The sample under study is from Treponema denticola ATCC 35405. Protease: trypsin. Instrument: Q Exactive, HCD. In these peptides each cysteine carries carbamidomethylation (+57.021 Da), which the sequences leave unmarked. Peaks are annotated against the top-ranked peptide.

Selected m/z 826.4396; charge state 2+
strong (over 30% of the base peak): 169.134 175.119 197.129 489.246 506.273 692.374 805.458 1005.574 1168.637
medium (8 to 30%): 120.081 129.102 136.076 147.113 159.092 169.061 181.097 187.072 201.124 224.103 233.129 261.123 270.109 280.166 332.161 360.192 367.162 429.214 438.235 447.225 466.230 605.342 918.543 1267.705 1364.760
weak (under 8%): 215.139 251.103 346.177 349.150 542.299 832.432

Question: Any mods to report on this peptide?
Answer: No modifications to list.

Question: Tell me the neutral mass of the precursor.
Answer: By the relation M = (m/z − 1.00728) × 2, M is 1650.865 Da.

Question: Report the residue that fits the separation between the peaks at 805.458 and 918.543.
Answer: Observed difference: 113.085. Matching residue: leucine or isoleucine (L/I). Residue mass: 113.084.

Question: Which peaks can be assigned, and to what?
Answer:
y1: 175.119
y4: 506.273
y5: 605.342
y6: 692.374
y7: 805.458
y8: 918.543
y9: 1005.574
y10: 1168.637
y11: 1267.705
y12: 1364.760
b2: 187.072
y4-NH3: 489.246
b2-H2O: 169.061
b3-H2O: 270.109
b4-H2O: 367.162
b5-H2O: 466.230
internal PV-CO: 169.134
internal PV: 197.129
internal SI: 201.124
internal PY-CO: 233.129
internal YS: 251.103
internal PY: 261.123
internal PYA: 332.161
internal PVY: 360.192
internal PVYS: 447.225
Y immonium: 136.076

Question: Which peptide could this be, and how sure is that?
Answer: EGTPVYSILSVPYAR
Conf.: firm